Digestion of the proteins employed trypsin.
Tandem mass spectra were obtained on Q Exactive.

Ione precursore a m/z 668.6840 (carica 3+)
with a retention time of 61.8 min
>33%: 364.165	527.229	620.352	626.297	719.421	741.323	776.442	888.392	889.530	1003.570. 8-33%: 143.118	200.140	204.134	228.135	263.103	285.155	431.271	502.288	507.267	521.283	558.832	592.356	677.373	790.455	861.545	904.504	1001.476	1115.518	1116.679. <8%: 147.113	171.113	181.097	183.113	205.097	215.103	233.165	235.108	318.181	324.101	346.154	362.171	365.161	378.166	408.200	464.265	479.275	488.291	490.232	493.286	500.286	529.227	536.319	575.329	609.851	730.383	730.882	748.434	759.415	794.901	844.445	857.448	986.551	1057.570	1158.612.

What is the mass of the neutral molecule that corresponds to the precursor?
Multiplying (m/z − 1.00728) by 3 gives a neutral mass of 2003.030 Da.

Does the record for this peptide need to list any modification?
Yes. To be listed: carbamidomethylation on C16.

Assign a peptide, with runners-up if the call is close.
VGVNHIVGINLFDVYC(cam)GK, 99%

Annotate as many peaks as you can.
143.118 (internal-GI-CO), 147.113 (y1), 171.113 (internal-GI), 200.140 (internal-IN-CO), 204.134 (y2), 215.103 (internal-DV), 228.135 (internal-IN), 235.108 (internal-FD-CO), 263.103 (internal-FD), 285.155 (internal-GIN), 324.101 (internal-YC(cam)), 346.154 (y3-H2O), 362.171 (internal-FDV), 364.165 (y3), 378.166 (internal-DVY), 408.200 (internal-GVNH), 464.265 (internal-VNHI), 479.275 (a5), 488.291 (internal-INLF), 490.232 (internal-NLFD), 493.286 (b10-H2O++), 502.288 (b10++), 507.267 (b5), 527.229 (y4), 558.832 (b11++), 592.356 (a6), 620.352 (b6), 626.297 (y5), 719.421 (b7), 741.323 (y6), 759.415 (b8-NH3), 776.442 (b8), 888.392 (y7), 889.530 (b9), 986.551 (b10-NH3), 1001.476 (y8), 1003.570 (b10), 1115.518 (y9)
Likely co-fragmented peptide: FGIVEGLMTTVHATTATQK [z=3] - 205.097 (b2), 318.181 (b3), 857.448 (y8), 1057.570 (y10), 1158.612 (y11)